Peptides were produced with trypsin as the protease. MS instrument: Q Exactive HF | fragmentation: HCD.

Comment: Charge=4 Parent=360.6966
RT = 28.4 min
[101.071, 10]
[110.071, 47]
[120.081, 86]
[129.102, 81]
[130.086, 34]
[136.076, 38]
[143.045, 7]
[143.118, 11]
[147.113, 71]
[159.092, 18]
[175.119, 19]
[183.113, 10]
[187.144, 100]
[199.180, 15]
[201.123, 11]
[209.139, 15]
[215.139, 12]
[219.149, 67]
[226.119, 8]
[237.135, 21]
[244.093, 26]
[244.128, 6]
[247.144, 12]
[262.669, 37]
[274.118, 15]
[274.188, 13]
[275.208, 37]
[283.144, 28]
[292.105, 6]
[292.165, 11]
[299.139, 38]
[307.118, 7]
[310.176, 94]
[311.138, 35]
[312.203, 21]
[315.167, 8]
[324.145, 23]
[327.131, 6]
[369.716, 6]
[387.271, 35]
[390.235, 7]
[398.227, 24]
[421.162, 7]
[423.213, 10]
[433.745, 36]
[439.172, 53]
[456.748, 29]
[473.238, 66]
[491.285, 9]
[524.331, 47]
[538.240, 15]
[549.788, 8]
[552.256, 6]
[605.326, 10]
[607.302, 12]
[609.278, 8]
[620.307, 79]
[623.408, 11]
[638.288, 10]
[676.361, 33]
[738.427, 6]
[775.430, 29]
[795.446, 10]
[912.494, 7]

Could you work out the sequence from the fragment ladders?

At charge 4+, a precursor m/z of 360.6966 gives a neutral mass of 1438.757 Da.

Stepping through the y ions from the C-terminus, beginning from water plus a proton (19.018):
y1 147.113: +128.095 = K
y2 275.208: +128.095 = K
y3 390.235: +115.027 = D
y4 491.285: +101.050 = T
y5 605.326: +114.041 = N
y6 676.361: +71.035 = A
y7 775.430: +99.069 = V
y8 912.494: +137.064 = H
From the last y ion up to MH+: 527.27 = an unassigned stretch

Together the steps give [527.27 Da]HVANTDKK, with each open stretch written as its mass.

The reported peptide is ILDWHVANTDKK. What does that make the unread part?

527.27 = ILDW (calculated 527.274)
Calculated mass 1438.757 Da; observed 1438.757 Da.

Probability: 99%
What each peak is: y1-H2O (129.10) | y1 (147.11) | DWH internal (439.17) | imm H (110.07) | y2 (275.21) | y1-NH3 (130.09) | y6 (676.36) | y8 2+ (456.75) | y7 (775.43) | imm W (159.09) | DWHV internal (538.24) | a2 (199.18) | y10 2+ (607.30) | y5 (605.33) | WHV internal (423.21) | y4 (491.29) | y9 2+ (549.79) | y8 (912.49) | y3 (390.24) | LDWH internal (552.26)
Probably mixed in: TLAGDVHIVR [z=3] - y1 (175.12) | b2 (215.14) | y2 (274.19) | y3 (387.27) | y4 (524.33) | y6 (738.43) | y7 (795.45)